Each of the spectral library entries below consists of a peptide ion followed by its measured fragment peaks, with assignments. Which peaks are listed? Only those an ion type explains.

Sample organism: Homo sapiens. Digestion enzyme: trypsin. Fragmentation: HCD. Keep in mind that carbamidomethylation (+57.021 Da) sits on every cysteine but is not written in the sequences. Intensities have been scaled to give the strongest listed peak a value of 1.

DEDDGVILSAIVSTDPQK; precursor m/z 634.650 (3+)
'217.082': 0.349 a2
'226.119': 0.259 int(PQ)
'245.076': 0.232 b2
'258.143': 0.038 y2-NH3
'272.124': 0.077 int(DGV)
'272.161': 0.083 int(LSA)
'288.083': 0.081 int(DDG)
'360.102': 0.069 b3
'372.224': 1.000 y3
'387.151': 0.116 int(DDGV)
'475.131': 0.061 b4
'487.252': 0.160 y4
'532.153': 0.037 b5
'588.300': 0.205 y5
'603.226': 0.109 a6
'613.208': 0.083 b6-H2O
'631.220': 0.349 b6
'675.331': 0.881 y6
'726.288': 0.072 b7-H2O
'744.302': 0.246 b7
'774.399': 0.914 y7
'857.391': 0.063 b8
'887.484': 0.274 y8
'958.518': 0.093 y9
'997.443': 0.098 b10-H2O
'1045.551': 0.206 y10
'1158.643': 0.068 y11
Confidence: 0.99

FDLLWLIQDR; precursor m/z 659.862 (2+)
'101.071': 0.101 imm. Q
'120.081': 0.887 imm. F
'159.091': 0.406 imm. W
'175.119': 0.516 y1
'199.180': 0.233 int(LL-CO)
'201.123': 0.104 int(DL-CO)
'227.174': 0.102 int(LL)
'229.118': 0.082 int(DL)
'263.101': 0.506 b2
'290.147': 0.051 y2
'348.190': 0.071 a3
'376.184': 0.402 b3
'418.204': 0.119 y3
'531.285': 0.215 y4
'644.369': 0.533 y5
'830.453': 1.000 y6
'943.529': 0.278 y7
'1056.615': 0.075 y8
Confidence: 0.99

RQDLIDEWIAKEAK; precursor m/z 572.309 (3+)
'129.102': 0.480 y1-H2O
'130.086': 0.106 y1-NH3
'147.112': 0.183 y1
'157.133': 0.054 int(IA-CO)
'159.091': 1.000 imm. W
'185.128': 0.067 int(IA)
'200.139': 0.138 y2-H2O
'218.150': 0.241 y2
'245.076': 0.071 int(DE)
'329.182': 0.257 y3-H2O
'347.192': 0.160 y3
'357.176': 0.068 int(QDL)
'400.193': 0.533 b3
'431.155': 0.085 int(DEW)
'442.267': 0.096 int(IAKE)
'475.287': 0.173 y4
'485.281': 0.047 a4
'513.277': 0.630 b4
'546.323': 0.640 y5
'598.365': 0.052 a5
'626.363': 0.194 b5
'659.407': 0.338 y6
'724.361': 0.049 b6-NH3
'741.388': 0.648 b6
'842.436': 0.110 a7
'845.486': 0.111 y7
'870.431': 0.674 b7
'974.533': 0.072 y8
'1028.519': 0.110 a8
'1056.510': 0.225 b8
'1089.563': 0.053 y9
'1240.639': 0.060 b10
Confidence: 0.99

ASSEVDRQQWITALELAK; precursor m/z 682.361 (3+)
'101.071': 0.155 imm. Q
'102.055': 0.182 imm. E
'129.102': 0.329 y1-H2O
'130.086': 0.139 y1-NH3
'131.081': 0.391 a2
'147.112': 0.305 y1
'157.133': 0.150 int(AL-CO)
'159.076': 0.369 b2
'159.091': 0.875 imm. W
'185.128': 0.164 int(AL)
'189.086': 0.141 int(SE-CO)
'199.070': 0.114 int(SE-H2O)
'217.081': 0.250 int(SE)
'218.149': 0.235 y2
'228.097': 0.215 b3-H2O
'243.133': 0.116 int(LE)
'331.233': 0.286 y3
'415.218': 0.150 int(TALE)
'460.271': 0.135 y4
'573.360': 0.175 y5
'594.272': 0.129 b10++
'644.397': 0.241 y6
'745.444': 1.000 y7
'786.429': 0.268 y13++
'835.962': 0.209 y14++
'836.465': 0.260 y14++ isotope
'858.528': 0.382 y8
'900.483': 0.158 y15++
'944.000': 0.305 y16++
'1001.461': 0.377 b9
'1044.609': 0.123 y9
'1187.546': 0.155 b10
Confidence: 0.99

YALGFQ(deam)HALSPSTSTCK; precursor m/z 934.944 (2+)
'110.071': 0.536 imm. H
'120.080': 0.118 imm. F
'129.102': 0.542 y1-H2O
'130.086': 0.199 y1-NH3
'133.043': 0.167 imm. C(cam)
'136.075': 0.753 imm. Y
'147.112': 0.384 y1
'207.112': 0.243 a2
'235.107': 0.414 b2
'307.143': 0.624 y2
'408.188': 0.271 y3
'495.217': 0.170 y4
'594.789': 0.175 y11++
'596.274': 0.177 y5
'683.305': 0.121 y6
'761.354': 0.301 y14++
'780.353': 1.000 y7
'817.896': 0.283 y15++
'818.389': 0.615 b7
'853.418': 0.167 y16++
'861.424': 0.176 a8
'867.384': 0.788 y8
'889.420': 0.547 b8
'925.938': 0.278 prec-H2O++
'980.469': 0.573 y9
'1002.497': 0.366 b9
'1051.505': 0.570 y10
'1071.528': 0.196 b10-H2O
'1089.537': 0.392 b10
'1188.567': 0.551 y11
'1317.604': 0.273 y12
'1521.685': 0.146 y14
Confidence: 0.99